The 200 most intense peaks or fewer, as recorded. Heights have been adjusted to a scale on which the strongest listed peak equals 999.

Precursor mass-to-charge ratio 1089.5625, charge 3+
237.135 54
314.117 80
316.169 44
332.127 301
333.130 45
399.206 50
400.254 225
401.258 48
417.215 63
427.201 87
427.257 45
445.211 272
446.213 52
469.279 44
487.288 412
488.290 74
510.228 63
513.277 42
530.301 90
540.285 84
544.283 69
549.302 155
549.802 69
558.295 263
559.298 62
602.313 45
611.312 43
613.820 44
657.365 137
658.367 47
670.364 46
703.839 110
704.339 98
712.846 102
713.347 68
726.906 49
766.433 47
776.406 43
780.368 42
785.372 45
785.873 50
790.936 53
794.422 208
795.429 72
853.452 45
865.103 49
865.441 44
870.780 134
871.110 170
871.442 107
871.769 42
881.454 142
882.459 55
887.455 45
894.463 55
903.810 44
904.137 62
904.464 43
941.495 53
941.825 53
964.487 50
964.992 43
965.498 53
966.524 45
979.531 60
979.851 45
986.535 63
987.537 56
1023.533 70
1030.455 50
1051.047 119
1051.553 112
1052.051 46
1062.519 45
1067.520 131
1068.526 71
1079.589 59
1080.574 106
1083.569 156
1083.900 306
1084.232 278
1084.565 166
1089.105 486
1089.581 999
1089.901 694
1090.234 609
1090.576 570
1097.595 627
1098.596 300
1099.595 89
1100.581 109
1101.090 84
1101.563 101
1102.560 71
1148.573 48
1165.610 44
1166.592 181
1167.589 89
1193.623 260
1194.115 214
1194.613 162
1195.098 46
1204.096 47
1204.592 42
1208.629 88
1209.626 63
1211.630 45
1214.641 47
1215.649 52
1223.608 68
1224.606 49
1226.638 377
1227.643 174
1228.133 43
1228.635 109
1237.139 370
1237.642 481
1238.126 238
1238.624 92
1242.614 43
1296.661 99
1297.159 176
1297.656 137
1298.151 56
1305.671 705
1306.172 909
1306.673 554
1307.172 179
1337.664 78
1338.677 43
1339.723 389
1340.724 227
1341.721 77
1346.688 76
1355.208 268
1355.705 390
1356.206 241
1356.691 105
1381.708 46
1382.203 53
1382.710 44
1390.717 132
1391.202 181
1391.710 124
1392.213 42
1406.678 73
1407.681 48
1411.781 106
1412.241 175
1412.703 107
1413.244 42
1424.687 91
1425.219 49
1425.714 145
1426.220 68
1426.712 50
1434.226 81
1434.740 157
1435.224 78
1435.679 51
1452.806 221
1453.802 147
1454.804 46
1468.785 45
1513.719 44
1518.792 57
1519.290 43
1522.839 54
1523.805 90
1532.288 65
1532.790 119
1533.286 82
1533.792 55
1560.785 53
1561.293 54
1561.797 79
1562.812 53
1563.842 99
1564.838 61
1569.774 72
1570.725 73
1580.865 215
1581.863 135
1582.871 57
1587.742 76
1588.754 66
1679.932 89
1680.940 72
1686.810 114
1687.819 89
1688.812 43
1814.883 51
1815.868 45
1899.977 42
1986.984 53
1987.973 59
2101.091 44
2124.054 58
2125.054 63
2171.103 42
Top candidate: EAMLLVHSGEVGNSYVQLLEPLREDSPVGK
Probability: 0.99
Formula: C143H232N38O47S
Monoisotopic mass: 3265.6653 Da
Precursor mass error: +0.1 ppm
Matched intensity: 68%
Cleavages seen: 23 of 29
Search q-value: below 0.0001
Order not fixed by the main ion series: E1-M3, G9-E10, P21-L22, R23-E24, P27-V28
Peak labels: 237.135 (int VH), 314.117 (b3-H2O+), 316.169 (int AML), 332.127 (b3+), 333.130 (b3+ isotope), 400.254 (y4+), 401.258 (y4+ isotope), 417.215 (a4+), 427.201 (b4-H2O+), 445.211 (b4+), 446.213 (b4+ isotope), 469.279 (y5-H2O+), 487.288 (y5+), 488.290 (y5+ isotope), 530.301 (a5+), 540.285 (b5-H2O+), 549.302 (y10++), 549.802 (y10++ isotope), 558.295 (b5+), 559.298 (b5+ isotope), 602.313 (y6+), 611.312 (int PLRED), 613.820 (y11++), 657.365 (b6+), 658.367 (b6+ isotope), 670.364 (y12++), 703.839 (b14-H2O++), 704.339 (b14-H2O++ isotope), 712.846 (b14++), 713.347 (b14++ isotope), 726.906 (y13++), 766.433 (a7+), 776.406 (b7-H2O+), 785.372 (b15-H2O++), 785.873 (b15-NH3++), 790.936 (y14++), 794.422 (b7+), 795.429 (b7+ isotope), 881.454 (b8+), 882.459 (b8+ isotope), 887.455 (y8+), 964.487 (b18++), 964.992 (b18++ isotope), 965.498 (b18++ 2nd isotope), 1051.047 (y19++), 1051.553 (y19++ isotope), 1052.051 (y19++ 2nd isotope), 1067.520 (b10+), 1068.526 (b10+ isotope), 1079.589 (y10-H2O+), 1080.574 (y10-NH3+), 1083.569 (p-H2O+++), 1083.900 (p-H2O+++ isotope), 1084.232 (p-H2O+++ 2nd isotope), 1084.565 (p-H2O+++ 3rd isotope), 1097.595 (y10+), 1098.596 (y10+ isotope), 1099.595 (y10+ 2nd isotope), 1100.581 (y20++), 1101.090 (y20++ isotope), 1148.573 (b11-H2O+), 1166.592 (b11+), 1167.589 (b11+ isotope), 1193.623 (y22++), 1194.115 (y22++ isotope), 1194.613 (y22++ 2nd isotope), 1208.629 (y11-H2O+), 1209.626 (y11-H2O+ isotope), 1223.608 (b12+), 1224.606 (b12+ isotope), 1226.638 (y11+), 1227.643 (y11+ isotope), 1237.139 (y23++), 1237.642 (y23++ isotope), 1296.661 (y24-H2O++), 1297.159 (y24-NH3++), 1297.656 (y24-NH3++ isotope), 1298.151 (y24-NH3++ 2nd isotope), 1305.671 (y24++), 1306.172 (y24++ isotope), 1306.673 (y24++ 2nd isotope), 1307.172 (y24++ 3rd isotope), 1337.664 (b13+), 1338.677 (b13+ isotope), 1339.723 (y12+), 1340.724 (y12+ isotope), 1341.721 (y12+ 2nd isotope), 1346.688 (y25-NH3++), 1355.208 (y25++), 1355.705 (y25++ isotope), 1356.206 (y25++ 2nd isotope), 1381.708 (b25-H2O++), 1382.203 (b25-H2O++ isotope), 1382.710 (b25-H2O++ 2nd isotope), 1406.678 (b14-H2O+), 1407.681 (b14-H2O+ isotope), 1424.687 (b14+), 1425.219 (b26-H2O++), 1425.714 (b26-NH3++), 1426.220 (b26-NH3++ isotope), 1426.712 (b26-NH3++ 2nd isotope), 1434.226 (b26++), 1434.740 (b26++ isotope), 1452.806 (y13+), 1453.802 (y13+ isotope), 1454.804 (y13+ 2nd isotope), 1532.288 (b28++), 1532.790 (b28++ isotope), 1533.286 (b28++ 2nd isotope), 1533.792 (b28++ 3rd isotope), 1560.785 (b29++), 1561.293 (b29++ isotope), 1561.797 (b29++ 2nd isotope), 1563.842 (y14-NH3+), 1564.838 (y14-NH3+ isotope), 1570.725 (b15-NH3+), 1580.865 (y14+), 1581.863 (y14+ isotope), 1582.871 (y14+ 2nd isotope), 1587.742 (b15+), 1588.754 (b15+ isotope), 1679.932 (y15+), 1680.940 (y15+ isotope), 1686.810 (b16+), 1687.819 (b16+ isotope), 1688.812 (b16+ 2nd isotope), 1814.883 (b17+), 2101.091 (y19+)

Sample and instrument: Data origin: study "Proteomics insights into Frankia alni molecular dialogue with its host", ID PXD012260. Sampled organism(s): Frankia alni ACN14a. Conditions of this sample: strain: ACN14a. Digestion was done with trypsin. These spectra were measured on Q Exactive.